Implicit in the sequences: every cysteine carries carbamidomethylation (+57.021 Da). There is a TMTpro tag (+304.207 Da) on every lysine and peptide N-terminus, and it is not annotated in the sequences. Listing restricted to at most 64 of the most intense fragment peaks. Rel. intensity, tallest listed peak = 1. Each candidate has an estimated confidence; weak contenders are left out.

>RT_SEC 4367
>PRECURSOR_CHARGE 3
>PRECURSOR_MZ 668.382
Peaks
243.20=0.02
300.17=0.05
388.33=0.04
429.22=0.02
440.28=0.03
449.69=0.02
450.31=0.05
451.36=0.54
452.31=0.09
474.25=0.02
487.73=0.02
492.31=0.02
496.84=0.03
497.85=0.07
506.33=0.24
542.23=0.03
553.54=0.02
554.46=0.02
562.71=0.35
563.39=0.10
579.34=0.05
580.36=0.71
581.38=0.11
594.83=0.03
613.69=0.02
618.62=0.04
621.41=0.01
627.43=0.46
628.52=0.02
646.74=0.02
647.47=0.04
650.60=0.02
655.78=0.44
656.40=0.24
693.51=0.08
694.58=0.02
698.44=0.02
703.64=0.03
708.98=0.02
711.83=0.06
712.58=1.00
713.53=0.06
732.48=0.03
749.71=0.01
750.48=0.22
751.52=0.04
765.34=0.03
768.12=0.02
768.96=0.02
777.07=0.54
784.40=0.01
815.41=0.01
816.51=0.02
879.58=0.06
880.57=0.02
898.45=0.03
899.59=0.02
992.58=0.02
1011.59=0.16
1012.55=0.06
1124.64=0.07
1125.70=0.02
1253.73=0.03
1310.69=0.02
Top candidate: STQYNILEGLEK
Confidence: 99%
Chemical formula: C77[13C]14H149N17[15N]4O28 | Monoisotopic mass: 2002.1232 Da | Share of listed intensity explained: 82% | Cleavages seen: 9 of 11 | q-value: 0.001 | Protein match: Microtubule-associated protein 1B (MAP1B, P46821) | Organism: Homo sapiens
Fragment annotation: 440.28 y5++, 451.36 y1, 452.31 y1 13C, 496.84 y6++, 506.33 b6++, 562.71 b7++, 580.36 y2, 581.38 y2 13C, 621.41 b3, 627.43 b8++, 655.78 b9++, 693.51 y3, 694.58 y3 13C, 703.64 b10-H2O++, 712.58 b10++, 732.48 y4-H2O, 750.48 y4, 751.52 y4 13C, 768.12 b11-H2O++, 777.07 b11++, 784.40 b4, 879.58 y5, 880.57 y5 13C, 898.45 b5, 899.59 b5 13C, 992.58 y6, 1011.59 b6, 1012.55 b6 13C, 1124.64 b7, 1125.70 b7 13C, 1253.73 b8, 1310.69 b9

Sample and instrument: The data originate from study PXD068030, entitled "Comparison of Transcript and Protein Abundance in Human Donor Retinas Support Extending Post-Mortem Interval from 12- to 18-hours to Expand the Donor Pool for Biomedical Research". The sample comes from Homo sapiens. Sample details: material: retina (macular punch inferior to fovea); mixed in multiplex: post-mortem interval 12 h and 18 h, 7 donors; fraction: high pH fraction 29% acetonitrile. Proteolysis was carried out with trypsin. Precursors were fragmented using CID; instrument: Orbitrap Eclipse. Fragment tolerance: 0.5 m/z.